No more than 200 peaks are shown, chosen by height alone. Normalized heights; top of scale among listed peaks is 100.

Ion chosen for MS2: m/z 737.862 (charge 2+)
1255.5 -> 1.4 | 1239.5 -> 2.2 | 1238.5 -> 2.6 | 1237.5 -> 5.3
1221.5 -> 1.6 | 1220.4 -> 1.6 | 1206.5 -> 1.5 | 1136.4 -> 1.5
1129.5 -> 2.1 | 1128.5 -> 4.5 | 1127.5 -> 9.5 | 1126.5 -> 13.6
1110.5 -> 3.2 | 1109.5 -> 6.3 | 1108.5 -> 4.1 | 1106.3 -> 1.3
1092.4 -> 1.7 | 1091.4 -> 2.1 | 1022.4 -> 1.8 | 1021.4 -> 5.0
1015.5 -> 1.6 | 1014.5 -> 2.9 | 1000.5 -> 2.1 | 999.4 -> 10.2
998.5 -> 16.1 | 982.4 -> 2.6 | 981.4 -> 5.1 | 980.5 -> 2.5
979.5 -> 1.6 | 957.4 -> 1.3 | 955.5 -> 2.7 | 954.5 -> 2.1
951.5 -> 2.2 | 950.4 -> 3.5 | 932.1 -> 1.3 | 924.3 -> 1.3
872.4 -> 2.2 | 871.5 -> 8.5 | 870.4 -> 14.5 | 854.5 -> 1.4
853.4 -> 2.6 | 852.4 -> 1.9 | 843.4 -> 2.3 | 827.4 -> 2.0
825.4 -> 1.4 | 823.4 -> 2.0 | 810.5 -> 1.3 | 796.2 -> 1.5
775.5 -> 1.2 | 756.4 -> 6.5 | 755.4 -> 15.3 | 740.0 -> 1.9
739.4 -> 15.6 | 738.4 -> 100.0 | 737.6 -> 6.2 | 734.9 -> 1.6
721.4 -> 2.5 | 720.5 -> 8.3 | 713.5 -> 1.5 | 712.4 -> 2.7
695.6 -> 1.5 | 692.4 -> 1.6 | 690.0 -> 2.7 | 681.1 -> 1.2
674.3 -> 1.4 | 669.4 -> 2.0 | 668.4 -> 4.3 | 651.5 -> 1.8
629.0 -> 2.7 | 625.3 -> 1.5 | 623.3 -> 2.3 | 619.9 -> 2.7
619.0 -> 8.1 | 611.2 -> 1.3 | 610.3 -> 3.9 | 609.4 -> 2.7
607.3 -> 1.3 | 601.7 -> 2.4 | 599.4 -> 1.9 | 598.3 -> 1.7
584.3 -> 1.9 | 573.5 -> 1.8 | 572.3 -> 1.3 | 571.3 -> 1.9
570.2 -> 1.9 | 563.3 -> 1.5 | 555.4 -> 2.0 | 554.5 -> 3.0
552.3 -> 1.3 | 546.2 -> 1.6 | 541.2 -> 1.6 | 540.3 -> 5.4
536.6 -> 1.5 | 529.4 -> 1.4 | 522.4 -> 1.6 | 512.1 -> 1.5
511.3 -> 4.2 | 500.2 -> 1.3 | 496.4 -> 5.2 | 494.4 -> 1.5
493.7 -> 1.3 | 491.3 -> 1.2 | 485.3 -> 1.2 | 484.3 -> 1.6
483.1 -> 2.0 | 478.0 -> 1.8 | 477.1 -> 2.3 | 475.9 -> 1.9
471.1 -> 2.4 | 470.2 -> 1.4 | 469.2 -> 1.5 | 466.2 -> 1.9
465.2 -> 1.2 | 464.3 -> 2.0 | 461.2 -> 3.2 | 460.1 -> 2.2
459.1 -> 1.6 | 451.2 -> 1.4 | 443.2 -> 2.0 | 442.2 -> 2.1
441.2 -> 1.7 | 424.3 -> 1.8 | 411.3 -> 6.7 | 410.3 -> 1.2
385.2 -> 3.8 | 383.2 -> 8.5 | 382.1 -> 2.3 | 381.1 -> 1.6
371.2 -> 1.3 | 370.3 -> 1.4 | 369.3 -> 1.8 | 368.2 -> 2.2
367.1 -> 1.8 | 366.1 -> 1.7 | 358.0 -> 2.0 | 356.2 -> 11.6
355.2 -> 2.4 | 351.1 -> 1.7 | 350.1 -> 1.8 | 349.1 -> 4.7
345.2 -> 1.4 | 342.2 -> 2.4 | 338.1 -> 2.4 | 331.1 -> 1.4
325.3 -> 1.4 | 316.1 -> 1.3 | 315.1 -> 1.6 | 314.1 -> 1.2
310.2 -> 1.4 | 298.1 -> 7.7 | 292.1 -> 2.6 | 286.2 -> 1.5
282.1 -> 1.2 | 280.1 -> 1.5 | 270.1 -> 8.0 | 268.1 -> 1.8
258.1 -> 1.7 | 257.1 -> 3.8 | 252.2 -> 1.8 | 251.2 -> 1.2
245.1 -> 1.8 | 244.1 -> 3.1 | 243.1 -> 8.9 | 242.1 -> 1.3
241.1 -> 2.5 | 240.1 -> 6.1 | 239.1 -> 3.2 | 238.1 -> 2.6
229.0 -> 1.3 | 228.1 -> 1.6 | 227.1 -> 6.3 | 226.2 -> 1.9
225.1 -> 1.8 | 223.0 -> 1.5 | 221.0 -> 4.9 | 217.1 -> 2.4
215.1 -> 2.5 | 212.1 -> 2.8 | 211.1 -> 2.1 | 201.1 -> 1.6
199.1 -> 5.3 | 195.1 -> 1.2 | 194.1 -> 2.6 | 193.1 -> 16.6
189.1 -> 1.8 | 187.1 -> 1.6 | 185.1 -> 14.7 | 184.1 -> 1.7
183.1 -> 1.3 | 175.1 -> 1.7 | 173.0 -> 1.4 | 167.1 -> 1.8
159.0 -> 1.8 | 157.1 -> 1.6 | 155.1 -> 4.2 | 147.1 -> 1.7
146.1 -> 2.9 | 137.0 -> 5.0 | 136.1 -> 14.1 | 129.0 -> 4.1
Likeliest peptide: GYQQQDSQELLR[Label:13C(6)15N(4)]
Estimated probability: 0.99
Molecular formula: C55[13C]6H97N15[15N]4O23; Calculated monoisotopic mass: 1473.7087 Da; Backbone bonds with an ion: 10 of 11; Neutral mass: 1473.709 Da; Order taken from the database: G1-Y2
Explained peaks:
imm. Y 136.1
y1-H2O 167.1
y1 185.1
a2 193.1
b2 221.0
y2 298.1
b3-H2O 331.1
b3 349.1
y3 411.3
b4-H2O 459.1
b4-NH3 460.1
b4 477.1
y4 540.3
y4 isotope 541.2
y5 668.4
y5 isotope 669.4
y6 755.4
y6 isotope 756.4
y7 870.4
y7 isotope 871.5
y8 998.5
y8 isotope 999.4
y9 1126.5
y9 isotope 1127.5

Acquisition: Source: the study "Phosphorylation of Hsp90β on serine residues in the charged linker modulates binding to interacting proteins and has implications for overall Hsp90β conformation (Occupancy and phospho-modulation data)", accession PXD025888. Species of origin: Homo sapiens. The spectra were recorded on Orbitrap Fusion. Low-resolution MS/MS; allow 0.5 m/z on fragment masses.